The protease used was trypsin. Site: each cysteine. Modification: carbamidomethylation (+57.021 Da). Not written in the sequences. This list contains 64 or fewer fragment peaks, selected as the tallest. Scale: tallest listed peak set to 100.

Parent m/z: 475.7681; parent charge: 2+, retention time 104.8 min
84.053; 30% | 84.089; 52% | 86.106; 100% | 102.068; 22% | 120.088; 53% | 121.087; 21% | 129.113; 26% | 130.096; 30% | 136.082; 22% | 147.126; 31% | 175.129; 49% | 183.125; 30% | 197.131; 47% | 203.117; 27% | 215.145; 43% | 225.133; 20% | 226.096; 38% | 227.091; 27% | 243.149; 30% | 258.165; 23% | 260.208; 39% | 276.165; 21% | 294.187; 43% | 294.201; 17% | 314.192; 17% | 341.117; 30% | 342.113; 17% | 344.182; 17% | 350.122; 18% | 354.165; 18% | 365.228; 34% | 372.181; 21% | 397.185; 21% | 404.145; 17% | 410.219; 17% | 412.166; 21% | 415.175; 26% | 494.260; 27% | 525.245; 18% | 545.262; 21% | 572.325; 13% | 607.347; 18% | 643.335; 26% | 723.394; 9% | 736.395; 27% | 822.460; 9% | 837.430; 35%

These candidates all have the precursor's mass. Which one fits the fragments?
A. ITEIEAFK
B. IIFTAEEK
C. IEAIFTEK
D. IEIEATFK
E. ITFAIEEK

Select A (ITEIEAFK).

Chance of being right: 0.99
What each peak is: 294.19 is y2, 494.26 is y4, 607.35 is y5, 736.40 is y6, 837.43 is y7, 344.18 is b3, 410.22 is y7-H2O^2, 197.13 is b2-H2O